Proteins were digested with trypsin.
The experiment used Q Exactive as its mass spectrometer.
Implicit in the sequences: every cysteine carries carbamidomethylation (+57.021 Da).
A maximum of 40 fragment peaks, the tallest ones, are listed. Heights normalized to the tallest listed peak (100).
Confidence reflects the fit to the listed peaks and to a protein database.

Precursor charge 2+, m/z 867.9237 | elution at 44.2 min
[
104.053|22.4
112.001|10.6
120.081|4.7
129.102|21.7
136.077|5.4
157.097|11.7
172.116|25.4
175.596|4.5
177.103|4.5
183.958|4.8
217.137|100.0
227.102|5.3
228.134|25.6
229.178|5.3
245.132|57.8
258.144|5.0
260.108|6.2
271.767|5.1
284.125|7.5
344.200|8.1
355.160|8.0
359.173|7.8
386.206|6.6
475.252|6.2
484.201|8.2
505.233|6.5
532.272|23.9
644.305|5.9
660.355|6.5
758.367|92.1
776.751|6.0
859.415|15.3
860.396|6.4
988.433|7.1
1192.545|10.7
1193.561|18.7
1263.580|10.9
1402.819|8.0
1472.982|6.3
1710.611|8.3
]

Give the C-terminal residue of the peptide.
K = lysine.

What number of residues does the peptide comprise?
17 residues in total.

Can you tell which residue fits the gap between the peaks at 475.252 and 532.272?
The peaks are 57.020 apart, matching glycine (G) with residue mass 57.021.

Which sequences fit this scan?
MIVGAAGFETPEGAEQK
How sure: 0.99
Other candidates: none close

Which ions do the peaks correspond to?
475.252,y_4
532.272,y_5
758.367,y_7
859.415,y_8
1192.545,y_11
1263.580,y_12
245.132,b_2
344.200,b_3
129.102,y_1-H2O
258.144,y_2-NH3
386.206,y_3-H2O
217.137,a_2
157.097,internal-VG
227.102,internal-PE
228.134,internal-VGA
284.125,internal-PEG
355.160,internal-PEGA
484.201,internal-PEGAE
104.053,imm M
120.081,imm F

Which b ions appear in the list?
b2 and b3.

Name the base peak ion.
Peak at m/z 217.137, assigned a_2: the first 2 residues (MI), charge 1+, minus CO.

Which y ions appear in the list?
y4, y5, y7, y8, y11 and y12.